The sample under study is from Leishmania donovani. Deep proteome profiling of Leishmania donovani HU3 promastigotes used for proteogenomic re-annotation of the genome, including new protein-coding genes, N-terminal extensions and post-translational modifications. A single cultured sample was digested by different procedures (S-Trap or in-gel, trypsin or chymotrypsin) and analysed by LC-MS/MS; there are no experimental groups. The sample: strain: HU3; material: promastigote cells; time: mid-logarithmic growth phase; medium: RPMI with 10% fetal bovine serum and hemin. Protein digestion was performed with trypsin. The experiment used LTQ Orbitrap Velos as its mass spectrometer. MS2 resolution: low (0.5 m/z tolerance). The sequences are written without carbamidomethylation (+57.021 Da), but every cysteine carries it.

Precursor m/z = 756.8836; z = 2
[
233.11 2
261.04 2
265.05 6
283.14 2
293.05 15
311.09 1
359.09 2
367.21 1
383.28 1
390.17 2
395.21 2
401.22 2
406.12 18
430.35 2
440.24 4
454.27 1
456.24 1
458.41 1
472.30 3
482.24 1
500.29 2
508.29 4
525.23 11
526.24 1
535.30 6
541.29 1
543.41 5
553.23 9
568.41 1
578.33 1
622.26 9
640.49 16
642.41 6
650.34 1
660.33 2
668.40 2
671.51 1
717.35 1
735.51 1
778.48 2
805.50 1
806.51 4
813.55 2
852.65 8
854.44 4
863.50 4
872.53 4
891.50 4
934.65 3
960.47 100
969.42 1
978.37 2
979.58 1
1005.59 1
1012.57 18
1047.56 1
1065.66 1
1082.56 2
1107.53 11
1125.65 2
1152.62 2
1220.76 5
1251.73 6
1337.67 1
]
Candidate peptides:
#1 YELFPQLSSSWR: firm
Bonds covered: 5 of 11 | Residues whose order the peaks leave open: Y1-E2, P5-Q6, S8-R12
Interpreted peaks: y8 960.47; b3 406.12; b2 293.05; a4 525.23; y9 1107.53; y5 622.26; b4 553.23; a2 265.05; y10 1220.76; b7 891.50; b6 778.48